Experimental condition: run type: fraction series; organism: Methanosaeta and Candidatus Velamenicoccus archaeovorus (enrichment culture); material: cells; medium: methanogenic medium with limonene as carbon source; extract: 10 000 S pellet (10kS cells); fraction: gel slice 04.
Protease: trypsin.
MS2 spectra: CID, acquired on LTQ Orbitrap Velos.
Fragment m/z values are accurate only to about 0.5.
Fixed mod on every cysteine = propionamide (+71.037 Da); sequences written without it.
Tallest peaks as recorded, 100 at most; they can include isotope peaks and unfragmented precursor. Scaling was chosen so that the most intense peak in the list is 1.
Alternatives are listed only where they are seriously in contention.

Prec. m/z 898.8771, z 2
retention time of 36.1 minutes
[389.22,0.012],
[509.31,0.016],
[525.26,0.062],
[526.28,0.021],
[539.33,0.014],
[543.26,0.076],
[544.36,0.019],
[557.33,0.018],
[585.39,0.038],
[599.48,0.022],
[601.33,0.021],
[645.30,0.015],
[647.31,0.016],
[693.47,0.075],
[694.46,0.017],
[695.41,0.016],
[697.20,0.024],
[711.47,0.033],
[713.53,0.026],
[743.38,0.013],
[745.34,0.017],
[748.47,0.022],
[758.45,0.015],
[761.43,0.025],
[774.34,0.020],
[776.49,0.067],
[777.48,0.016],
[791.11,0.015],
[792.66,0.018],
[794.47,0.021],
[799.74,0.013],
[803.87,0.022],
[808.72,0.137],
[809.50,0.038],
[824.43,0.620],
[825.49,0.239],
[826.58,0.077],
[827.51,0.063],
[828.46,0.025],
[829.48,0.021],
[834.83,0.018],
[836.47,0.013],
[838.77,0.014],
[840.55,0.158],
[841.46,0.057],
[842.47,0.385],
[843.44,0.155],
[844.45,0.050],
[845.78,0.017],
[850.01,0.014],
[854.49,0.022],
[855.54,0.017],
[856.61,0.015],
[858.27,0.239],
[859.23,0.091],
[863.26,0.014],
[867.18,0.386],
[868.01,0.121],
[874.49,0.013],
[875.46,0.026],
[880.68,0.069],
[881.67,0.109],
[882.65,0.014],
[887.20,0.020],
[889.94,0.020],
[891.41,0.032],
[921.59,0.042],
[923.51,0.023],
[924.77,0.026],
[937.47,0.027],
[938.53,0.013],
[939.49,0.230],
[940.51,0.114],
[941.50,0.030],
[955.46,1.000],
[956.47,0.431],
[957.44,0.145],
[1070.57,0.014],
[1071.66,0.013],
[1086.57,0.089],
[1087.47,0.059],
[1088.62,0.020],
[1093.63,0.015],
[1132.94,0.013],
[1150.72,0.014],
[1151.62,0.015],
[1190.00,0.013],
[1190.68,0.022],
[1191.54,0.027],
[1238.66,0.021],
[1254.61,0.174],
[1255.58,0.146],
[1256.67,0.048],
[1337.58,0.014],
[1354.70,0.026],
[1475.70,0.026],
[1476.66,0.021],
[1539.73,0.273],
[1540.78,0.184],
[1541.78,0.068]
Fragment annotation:
525.26: b5-H2O
543.26: b5
544.36: b5 iso1
693.47: b7-H2O
711.47: b7
761.43: y8
808.72: b17++
824.43: b8-H2O
842.47: b8
843.44: b8 iso1
858.27: y9
859.23: y9 iso1
921.59: b9-H2O
937.47: y10-H2O
938.53: y10-H2O iso1
939.49: b9
940.51: b9 iso1
955.46: y10
956.47: y10 iso1
1086.57: y11
1087.47: y11 iso1
1190.68: b13-NH3
1254.61: y13
1255.58: y13 iso1
1354.70: b14
1539.73: y16
1540.78: y16 iso1
Best candidate: EKPGMPAMPPGGGM[Oxidation]GGM[Oxidation]Y
Match probability: 0.99
Mods: oxidation on M14 and oxidation on M17 | Elemental formula: C75H117N19O24S4 | Monoisotopic mass: 1795.7402 Da | Precursor mass error: -0.3 ppm | Share of listed intensity explained: 63% | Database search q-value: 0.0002 | Observed mass: 1795.740 Da | Residues the ladder does not order: E1-K2, P3-M5, P6-A7, G11-M14, G15-M17